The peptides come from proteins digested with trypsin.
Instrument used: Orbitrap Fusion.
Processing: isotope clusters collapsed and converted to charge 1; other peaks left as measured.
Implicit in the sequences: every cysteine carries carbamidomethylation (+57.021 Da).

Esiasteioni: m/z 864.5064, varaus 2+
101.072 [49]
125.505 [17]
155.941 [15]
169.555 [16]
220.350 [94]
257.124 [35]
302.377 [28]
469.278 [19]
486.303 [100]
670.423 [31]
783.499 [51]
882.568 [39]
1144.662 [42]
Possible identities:
- LTQQLFDVLALPLTR (90%)
Mods: none | Monoisotopic mass: 1726.9982 Da | Matched intensity: 68% | Backbone bonds with an ion: 5 of 14 | Observed mass: 1726.998 Da | Order not fixed by the main ion series: L1-L5, F6-D7, A10-L11, P12-R15
Peak labels:
101.072 [49] [Q immonium]
125.505 [17] [n/a]
155.941 [15] [n/a]
169.555 [16] [n/a]
220.350 [94] [n/a]
257.124 [35] [int(QQ)]
302.377 [28] [n/a]
469.278 [19] [y4-NH3]
486.303 [100] [y4]
670.423 [31] [y6]
783.499 [51] [y7]
882.568 [39] [y8]
1144.662 [42] [y10]